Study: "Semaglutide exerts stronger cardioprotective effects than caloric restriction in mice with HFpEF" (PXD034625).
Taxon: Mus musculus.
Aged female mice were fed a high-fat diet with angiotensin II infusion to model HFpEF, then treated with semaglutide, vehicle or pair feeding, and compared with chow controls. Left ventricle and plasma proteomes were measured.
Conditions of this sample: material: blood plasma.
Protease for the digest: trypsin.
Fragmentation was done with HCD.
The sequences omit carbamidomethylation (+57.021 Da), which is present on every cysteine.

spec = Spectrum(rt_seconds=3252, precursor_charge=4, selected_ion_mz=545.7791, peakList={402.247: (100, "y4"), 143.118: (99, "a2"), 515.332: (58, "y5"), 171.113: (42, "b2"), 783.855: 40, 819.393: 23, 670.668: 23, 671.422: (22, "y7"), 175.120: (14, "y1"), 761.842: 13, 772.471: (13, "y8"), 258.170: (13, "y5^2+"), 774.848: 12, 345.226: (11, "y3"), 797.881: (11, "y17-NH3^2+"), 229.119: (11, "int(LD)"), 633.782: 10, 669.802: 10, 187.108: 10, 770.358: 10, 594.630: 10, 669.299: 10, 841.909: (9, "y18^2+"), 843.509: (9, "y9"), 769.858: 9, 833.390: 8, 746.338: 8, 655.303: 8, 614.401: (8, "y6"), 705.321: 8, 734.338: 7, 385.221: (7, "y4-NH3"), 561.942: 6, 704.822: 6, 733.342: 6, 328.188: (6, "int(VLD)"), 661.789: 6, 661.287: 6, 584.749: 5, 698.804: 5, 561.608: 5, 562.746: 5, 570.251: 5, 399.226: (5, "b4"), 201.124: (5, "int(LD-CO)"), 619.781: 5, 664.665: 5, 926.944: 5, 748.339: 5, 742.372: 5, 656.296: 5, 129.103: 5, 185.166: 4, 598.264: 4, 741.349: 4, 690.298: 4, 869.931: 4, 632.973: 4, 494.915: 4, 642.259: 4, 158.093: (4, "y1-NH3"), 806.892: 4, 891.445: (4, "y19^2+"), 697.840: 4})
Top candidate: AVLDVAETGTEAAAATGVIGGIR, carrying a potassium ion in place of a proton (+37.956 Da) at an undetermined site, fairly confident, 90%
Taxon: Mus musculus